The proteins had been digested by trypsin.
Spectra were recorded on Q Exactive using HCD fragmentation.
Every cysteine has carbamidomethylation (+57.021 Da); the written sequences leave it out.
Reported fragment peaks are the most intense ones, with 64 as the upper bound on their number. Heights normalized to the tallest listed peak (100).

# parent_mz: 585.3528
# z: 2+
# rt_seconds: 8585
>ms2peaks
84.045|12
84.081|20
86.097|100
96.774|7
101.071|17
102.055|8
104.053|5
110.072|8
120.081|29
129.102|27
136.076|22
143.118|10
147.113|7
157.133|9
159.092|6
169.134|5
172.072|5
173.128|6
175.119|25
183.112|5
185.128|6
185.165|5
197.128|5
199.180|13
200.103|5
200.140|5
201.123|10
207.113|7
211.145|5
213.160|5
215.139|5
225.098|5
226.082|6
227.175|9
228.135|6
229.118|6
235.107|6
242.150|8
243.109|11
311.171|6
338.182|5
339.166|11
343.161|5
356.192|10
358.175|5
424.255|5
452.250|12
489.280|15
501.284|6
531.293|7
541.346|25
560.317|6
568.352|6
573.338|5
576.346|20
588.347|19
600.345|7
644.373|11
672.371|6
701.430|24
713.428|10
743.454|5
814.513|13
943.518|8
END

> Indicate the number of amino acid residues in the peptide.
Length: 11 residues.

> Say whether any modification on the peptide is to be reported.
Negative.

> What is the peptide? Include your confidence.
{"QNLLLVTAAAR": "high"}

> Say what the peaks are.
y1 (175.119) | y5 (489.280) | y6 (588.347) | y7 (701.430) | y8 (814.513) | b2 (243.109) | b3 (356.192) | b2-H2O (225.098) | b2-NH3 (226.082) | b3-H2O (338.182) | b3-NH3 (339.166) | b4-NH3 (452.250) | a1 (101.071) | precursor-H2O²⁺ (576.346) | internal-VT-CO (173.128) | internal-VT-H2O (183.112) | internal-LV-CO (185.165) | internal-LL-CO (199.180) | internal-NL-CO (200.140) | internal-VT (201.123) | internal-LV (213.160) | internal-LL (227.175) | internal-NL (228.135) | imm Q-NH3 (84.045) | imm L/I (86.097)

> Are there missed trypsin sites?
None.

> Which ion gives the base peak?
m/z 86.097 represents imm L/I, namely the immonium ion of leucine or isoleucine.